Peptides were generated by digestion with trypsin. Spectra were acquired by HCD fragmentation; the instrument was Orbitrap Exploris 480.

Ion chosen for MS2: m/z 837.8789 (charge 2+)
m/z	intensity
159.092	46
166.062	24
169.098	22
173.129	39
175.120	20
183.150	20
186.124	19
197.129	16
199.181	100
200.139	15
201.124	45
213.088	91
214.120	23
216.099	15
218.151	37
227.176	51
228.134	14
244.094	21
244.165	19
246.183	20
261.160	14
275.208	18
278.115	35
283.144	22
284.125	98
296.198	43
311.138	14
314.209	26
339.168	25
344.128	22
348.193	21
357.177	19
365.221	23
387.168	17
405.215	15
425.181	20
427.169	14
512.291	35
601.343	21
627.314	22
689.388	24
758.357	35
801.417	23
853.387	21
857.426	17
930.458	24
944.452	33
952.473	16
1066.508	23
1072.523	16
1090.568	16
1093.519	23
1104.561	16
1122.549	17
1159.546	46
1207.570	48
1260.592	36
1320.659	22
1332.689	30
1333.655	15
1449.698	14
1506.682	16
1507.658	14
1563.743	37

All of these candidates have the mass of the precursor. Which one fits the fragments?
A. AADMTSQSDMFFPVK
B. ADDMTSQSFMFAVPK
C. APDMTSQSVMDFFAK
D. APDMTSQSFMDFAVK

C, APDMTSQSVMDFFAK.

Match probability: 0.99
Peak identities:
ion	m/z
b2	169.098
y2-H2O	200.139
y2-NH3	201.124
y2	218.151
b3	284.125
int. PDM	344.128
y3-NH3	348.193
y3	365.221
y4	512.291
y5	627.314
y6	758.357
y7	857.426
y8	944.452
y9	1072.523
y10	1159.546
y11	1260.592
y13	1506.682